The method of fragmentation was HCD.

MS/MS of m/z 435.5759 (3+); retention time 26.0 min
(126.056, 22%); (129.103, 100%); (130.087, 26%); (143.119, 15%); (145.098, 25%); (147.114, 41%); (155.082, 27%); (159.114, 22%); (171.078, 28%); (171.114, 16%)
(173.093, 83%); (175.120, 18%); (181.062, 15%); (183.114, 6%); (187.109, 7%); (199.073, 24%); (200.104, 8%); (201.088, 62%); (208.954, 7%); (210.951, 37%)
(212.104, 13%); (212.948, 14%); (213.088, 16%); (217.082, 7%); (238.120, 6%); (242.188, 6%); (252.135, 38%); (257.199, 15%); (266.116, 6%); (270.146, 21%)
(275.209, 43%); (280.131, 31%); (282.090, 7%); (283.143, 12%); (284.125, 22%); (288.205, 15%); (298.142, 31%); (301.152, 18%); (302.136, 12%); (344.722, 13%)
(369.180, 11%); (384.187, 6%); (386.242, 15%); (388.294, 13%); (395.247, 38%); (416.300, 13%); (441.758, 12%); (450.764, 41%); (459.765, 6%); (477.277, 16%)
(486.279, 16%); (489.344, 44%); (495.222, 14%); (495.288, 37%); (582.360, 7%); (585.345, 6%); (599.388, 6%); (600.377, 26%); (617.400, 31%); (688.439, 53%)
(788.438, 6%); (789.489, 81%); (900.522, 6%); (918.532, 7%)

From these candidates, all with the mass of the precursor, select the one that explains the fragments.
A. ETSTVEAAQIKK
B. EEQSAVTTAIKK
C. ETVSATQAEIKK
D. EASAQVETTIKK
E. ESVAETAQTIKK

Choice E (ESVAETAQTIKK). The matched b and y ions number 3 for A, 3 for B, 3 for C, 5 for D and 13 for E.

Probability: 0.99
What each peak is:
- 129.103: y1-H2O
- 130.087: y1-NH3
- 143.119: int(VA-CO)
- 145.098: int(TA-CO)
- 147.114: y1
- 155.082: int(TA-H2O)
- 159.114: int(SV-CO)
- 171.114: int(VA)
- 173.093: int(TA)
- 187.109: int(SV)
- 199.073: b2-H2O
- 200.104: int(AQ)
- 201.088: int(AE)
- 217.082: b2
- 242.188: int(IK)
- 257.199: y2-H2O
- 275.209: y2
- 283.143: int(TAQ-H2O)
- 284.125: int(AET-H2O)
- 298.142: b3-H2O
- 301.152: int(TAQ)
- 302.136: int(AET)
- 344.722: y6++
- 369.180: b4-H2O
- 386.242: y7-H2O++
- 388.294: y3
- 395.247: y7++
- 450.764: y8-H2O++
- 459.765: y8++
- 486.279: y9-H2O++
- 489.344: y4
- 495.288: y9++
- 599.388: y5-H2O
- 600.377: y5-NH3
- 617.400: y5
- 688.439: y6
- 789.489: y7
- 900.522: y8-H2O
- 918.532: y8